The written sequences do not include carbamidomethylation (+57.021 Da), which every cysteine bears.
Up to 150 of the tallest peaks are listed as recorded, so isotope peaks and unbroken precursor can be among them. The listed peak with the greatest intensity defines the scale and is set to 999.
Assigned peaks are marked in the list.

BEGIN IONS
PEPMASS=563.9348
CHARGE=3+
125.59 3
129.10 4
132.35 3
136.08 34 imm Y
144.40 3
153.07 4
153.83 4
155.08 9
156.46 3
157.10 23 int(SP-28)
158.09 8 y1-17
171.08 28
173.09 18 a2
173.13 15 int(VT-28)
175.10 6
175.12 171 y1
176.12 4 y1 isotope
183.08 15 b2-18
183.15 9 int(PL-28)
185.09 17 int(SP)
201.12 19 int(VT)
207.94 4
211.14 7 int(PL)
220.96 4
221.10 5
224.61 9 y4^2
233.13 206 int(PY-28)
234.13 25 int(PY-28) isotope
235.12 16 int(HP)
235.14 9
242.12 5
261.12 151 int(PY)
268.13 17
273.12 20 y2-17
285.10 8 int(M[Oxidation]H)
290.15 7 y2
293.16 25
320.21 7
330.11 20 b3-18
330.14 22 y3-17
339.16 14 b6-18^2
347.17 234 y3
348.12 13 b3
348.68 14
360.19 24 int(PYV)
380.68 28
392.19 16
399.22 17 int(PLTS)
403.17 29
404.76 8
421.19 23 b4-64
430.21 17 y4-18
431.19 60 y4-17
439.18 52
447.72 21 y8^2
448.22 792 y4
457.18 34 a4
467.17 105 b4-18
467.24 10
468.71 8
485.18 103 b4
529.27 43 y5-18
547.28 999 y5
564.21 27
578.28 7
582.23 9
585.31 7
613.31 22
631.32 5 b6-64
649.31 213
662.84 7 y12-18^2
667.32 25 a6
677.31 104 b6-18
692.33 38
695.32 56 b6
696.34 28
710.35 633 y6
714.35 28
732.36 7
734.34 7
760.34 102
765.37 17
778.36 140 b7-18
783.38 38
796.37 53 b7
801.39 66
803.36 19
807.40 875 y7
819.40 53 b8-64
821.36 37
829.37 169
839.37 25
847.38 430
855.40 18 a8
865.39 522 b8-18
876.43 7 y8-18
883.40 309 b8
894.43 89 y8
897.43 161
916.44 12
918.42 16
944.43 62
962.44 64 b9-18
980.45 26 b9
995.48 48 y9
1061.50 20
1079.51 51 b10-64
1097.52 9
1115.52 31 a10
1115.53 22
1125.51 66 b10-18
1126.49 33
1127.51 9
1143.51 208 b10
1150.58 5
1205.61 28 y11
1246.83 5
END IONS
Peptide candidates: {"EAM[Oxidation]HPLTSPYVTGDR": "99%"}
Modifications: oxidation on M3
Elemental formula: C72H112N20O25S
Cleavages seen: 11 of 14
From protein: Trifunctional purine biosynthetic protein adenosine-3 (LOC113499068, A0A7E5W3W1)

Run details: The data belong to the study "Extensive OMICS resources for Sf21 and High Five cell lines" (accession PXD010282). Species listed for the study: Spodoptera frugiperda and Trichoplusia ni. The sample: strain: High Five; material: cells; extract: tryptic peptides, high pH reversed-phase prefractionated; method: MaxQuant Andromeda peak list, HCD FTMS. Proteolytic enzyme: trypsin. Multiply charged fragments may be listed at their singly charged m/z, since the data were charge-deconvoluted.